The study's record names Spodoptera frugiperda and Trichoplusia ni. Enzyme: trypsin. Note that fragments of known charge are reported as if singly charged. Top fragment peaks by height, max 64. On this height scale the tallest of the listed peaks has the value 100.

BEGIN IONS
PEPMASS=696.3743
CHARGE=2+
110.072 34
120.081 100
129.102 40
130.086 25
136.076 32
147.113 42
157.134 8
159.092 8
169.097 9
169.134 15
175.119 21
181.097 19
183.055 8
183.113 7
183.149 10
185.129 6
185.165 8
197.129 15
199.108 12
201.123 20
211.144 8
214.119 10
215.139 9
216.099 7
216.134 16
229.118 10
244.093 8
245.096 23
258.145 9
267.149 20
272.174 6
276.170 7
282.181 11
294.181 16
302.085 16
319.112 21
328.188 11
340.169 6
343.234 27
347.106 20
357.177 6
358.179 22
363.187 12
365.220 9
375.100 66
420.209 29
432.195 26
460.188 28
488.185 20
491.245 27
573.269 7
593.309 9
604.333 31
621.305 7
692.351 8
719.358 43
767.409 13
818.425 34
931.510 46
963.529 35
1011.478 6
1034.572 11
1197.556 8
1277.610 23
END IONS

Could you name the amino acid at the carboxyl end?
Lysine, K.

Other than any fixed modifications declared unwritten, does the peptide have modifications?
Yes. Present: oxidation on M1.

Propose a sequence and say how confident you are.
M[Oxidation]PLAPVYGGFPVK
Posterior probability: 0.99
Runners-up: none

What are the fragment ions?
imm(F) at 120.081; y(1)-H2O at 129.102; y(1)-NH3 at 130.086; imm(Y) at 136.076; y(1) at 147.113; b(2)-CH4SO at 181.097; b(2) at 245.096; PLA internal at 282.181; b(3)-CH4SO at 294.181; b(3)-H2O at 340.169; y(3) at 343.234; b(3) at 358.179; b(4)-CH4SO at 365.220; PVYGGF internal at 621.305; y(7) at 767.409; y(9) at 963.529; y(10) at 1034.572

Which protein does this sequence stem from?
Transmembrane protein 68 isoform X1 (LOC118277333, A0A9R0ER28, Spodoptera frugiperda), residues 306 to 318; number of other genes with the same peptide: 2.